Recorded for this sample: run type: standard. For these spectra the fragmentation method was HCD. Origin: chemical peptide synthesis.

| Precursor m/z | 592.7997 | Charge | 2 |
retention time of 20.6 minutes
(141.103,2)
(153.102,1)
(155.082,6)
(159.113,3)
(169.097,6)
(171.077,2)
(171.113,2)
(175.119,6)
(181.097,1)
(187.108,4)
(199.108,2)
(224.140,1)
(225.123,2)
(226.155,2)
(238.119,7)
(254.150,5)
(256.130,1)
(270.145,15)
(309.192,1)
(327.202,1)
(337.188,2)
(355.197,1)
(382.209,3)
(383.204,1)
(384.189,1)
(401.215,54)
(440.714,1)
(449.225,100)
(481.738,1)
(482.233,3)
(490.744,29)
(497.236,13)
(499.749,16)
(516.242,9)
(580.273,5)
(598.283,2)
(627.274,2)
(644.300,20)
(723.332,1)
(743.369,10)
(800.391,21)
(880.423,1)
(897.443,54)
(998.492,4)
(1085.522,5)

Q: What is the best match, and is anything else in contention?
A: VSTPGVQDPER
Confidence: 0.99
Not ruled out: none close

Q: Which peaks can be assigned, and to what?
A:
ion	m/z
y1	175.119
y3	401.215
y4	516.242
y5	644.300
y6	743.369
y7	800.391
y8	897.443
y8 2+	449.225
y9	998.492
y9 2+	499.749
y10	1085.522
b2	187.108
y3-H2O	383.204
y3-NH3	384.189
y5-NH3	627.274
y8-NH3	880.423
y8-NH3 2+	440.714
y9-H2O 2+	490.744
b2-H2O	169.097
b3-H2O	270.145
a2	159.113
PG internal	155.082
TP-CO internal	171.113
TP-H2O internal	181.097
TP internal	199.108
TPG-H2O internal	238.119
PGV internal	254.150
TPG internal	256.130
TPGV internal	355.197
PGVQ internal	382.209
PGVQD internal	497.236

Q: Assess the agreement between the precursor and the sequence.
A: Computed m/z 592.7989, giving +1.3 ppm error.

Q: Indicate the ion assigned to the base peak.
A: Peak m/z 449.225 -> y8 2+: the last 8 residues (PGVQDPER), charge 2+.

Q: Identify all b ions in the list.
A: b2.

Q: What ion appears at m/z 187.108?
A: Assignment for m/z 187.108: b2, i.e. the first 2 residues (VS), charge 1+.